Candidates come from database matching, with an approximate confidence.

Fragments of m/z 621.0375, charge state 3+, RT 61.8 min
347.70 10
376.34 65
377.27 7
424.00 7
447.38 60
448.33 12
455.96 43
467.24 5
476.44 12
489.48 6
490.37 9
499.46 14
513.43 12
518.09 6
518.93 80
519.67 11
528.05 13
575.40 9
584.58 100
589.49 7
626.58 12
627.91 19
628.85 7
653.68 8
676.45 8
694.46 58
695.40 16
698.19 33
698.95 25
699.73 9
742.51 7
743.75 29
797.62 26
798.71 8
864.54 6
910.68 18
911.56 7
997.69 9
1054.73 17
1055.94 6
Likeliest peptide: (tmt)-VAIIGGGLSGLSC(cam)AK(tmt), probability 99%
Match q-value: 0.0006
Observed mass: 1860.091 Da
Stretches of unproven order: V1-I3
Peak assignments: 376.34: y1, 447.38: y2, 694.46: y4, 347.70: y4^2, 864.54: y6, 476.44: y7^2, 513.43: b3, 626.58: b4, 797.62: b7, 910.68: b8, 455.96: b8^2, 997.69: b9, 499.46: b9^2, 1054.73: b10, 528.05: b10^2, 584.58: b11^2, 627.91: b12^2, 743.75: b14^2, 589.49: y3-H2O, 676.45: y4-H2O, 467.24: y7-H2O^2, 490.37: b9-H2O^2, 518.93: b10-H2O^2, 575.40: b11-H2O^2, 377.27: y1 13C, 448.33: y2 13C, 695.40: y4 13C, 798.71: b7 13C, 911.56: b8 13C

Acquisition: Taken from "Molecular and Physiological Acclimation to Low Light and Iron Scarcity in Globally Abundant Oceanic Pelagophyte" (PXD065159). The sample derives from Pelagomonas calceolata. The digesting enzyme was trypsin. Instrument: LTQ Orbitrap Velos, CID. MS2 resolution: low (0.5 m/z tolerance).